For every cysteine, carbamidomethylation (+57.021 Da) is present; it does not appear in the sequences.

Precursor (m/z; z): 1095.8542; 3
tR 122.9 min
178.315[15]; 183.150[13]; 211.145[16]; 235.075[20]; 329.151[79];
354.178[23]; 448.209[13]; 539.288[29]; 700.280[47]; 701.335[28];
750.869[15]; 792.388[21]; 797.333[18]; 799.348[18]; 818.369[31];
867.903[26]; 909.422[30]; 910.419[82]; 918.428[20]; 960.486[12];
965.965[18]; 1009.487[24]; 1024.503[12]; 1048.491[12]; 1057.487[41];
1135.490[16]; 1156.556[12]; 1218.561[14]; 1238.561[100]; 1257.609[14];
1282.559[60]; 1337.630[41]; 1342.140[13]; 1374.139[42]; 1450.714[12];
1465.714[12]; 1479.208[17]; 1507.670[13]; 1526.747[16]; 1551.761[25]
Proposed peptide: SM(+15.99)PM(+15.99)GGRIGSEFPGAQVTIVPDKDDEPIFY [90%]
PTMs: oxidation on M2 and oxidation on M4 | Calculated mass: 3284.5370 Da | Matched intensity: 66% | Cleavages seen: 11 of 29 | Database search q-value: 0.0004 | Organism: Homo sapiens | Measured neutral mass: 3284.541 Da
Annotation: 1238.56: y10, 329.15: y2, 1282.56: b12, 700.28: internal-PDKDDE, 1374.14: b26(2+), 1337.63: y11, 818.37: b16(2+), 909.42: b18-H2O(2+), 539.29: y4, 867.90: b17(2+), 1551.76: y13, 354.18: internal-PGAQ, 235.08: b2, 918.43: b18(2+), 965.97: b19-H2O(2+), 1479.21: b28(2+), 211.15: internal-PI, 1135.49: b11, 1218.56: b12-CH4SO, 1507.67: b15, 183.15: internal-PI-CO, 1024.50: b20(2+), 1450.71: y12

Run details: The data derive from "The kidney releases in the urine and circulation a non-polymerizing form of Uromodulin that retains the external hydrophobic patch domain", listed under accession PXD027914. The analysed material came from Homo sapiens. Experimental condition: method: Orbitrap Fusion Lumos, chymotrypsin digest, EThcD. Digestion protease: chymotrypsin. Method used for fragmentation: HCD.